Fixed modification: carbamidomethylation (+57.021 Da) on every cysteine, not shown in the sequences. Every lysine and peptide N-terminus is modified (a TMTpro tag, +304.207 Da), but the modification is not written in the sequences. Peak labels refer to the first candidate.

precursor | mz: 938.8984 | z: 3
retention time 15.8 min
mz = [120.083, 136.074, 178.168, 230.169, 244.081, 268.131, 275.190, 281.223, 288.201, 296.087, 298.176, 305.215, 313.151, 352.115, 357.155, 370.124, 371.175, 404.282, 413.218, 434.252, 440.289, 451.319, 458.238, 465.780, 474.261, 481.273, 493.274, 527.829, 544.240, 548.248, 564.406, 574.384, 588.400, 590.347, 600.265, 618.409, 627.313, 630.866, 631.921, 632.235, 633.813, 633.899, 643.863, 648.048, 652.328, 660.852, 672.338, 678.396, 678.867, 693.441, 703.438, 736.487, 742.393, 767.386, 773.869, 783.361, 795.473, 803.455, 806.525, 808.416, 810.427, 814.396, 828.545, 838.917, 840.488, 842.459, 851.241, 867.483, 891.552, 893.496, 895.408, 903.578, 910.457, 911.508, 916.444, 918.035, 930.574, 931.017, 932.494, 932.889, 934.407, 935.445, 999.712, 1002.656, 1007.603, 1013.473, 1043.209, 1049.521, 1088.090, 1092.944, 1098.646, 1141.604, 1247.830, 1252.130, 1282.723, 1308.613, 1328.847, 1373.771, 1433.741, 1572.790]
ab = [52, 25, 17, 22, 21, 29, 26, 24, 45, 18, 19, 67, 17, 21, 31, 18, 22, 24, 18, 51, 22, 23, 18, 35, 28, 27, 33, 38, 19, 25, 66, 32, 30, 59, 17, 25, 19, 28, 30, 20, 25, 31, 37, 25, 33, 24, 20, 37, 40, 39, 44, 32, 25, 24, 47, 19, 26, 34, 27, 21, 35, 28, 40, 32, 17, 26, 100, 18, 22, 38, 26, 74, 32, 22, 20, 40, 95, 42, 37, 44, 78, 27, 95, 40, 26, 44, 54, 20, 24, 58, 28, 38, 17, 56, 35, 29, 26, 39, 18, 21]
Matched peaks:
tag ion	305.215
y1	451.319
y2	564.406
b3	590.347
y3	693.441
b4	703.438
y4	806.525
y5	903.578
b6	930.574
precursor-18^3	932.889
y6	1002.656
y10	1328.847
b10	1373.771
Peptide: PSTLQVENISIGGVLVPLELK
ID confidence: 0.99
Next best: none found
PTMs: only the fixed ones
Chemical formula: C116[13C]14H222N26[15N]4O37
Calculated monoisotopic mass: 2813.6763 Da
Bonds covered: 11 of 20
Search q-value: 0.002
Protein match: CB1 cannabinoid receptor-interacting protein 1 (CNRIP1, Q96F85)
Neutral mass: 2813.673 Da
Order not shown by the fragments: P1-T3, Q5-V6, E7-S10, G12-L15

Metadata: The sample derives from Homo sapiens. Sample conditions: run type: fraction series; material: spinal cord tissue; extract: high-pH reversed-phase peptide fraction; fraction: 24. The protease here was trypsin. Fragmentation was carried out by HCD, with Orbitrap Astral as the instrument.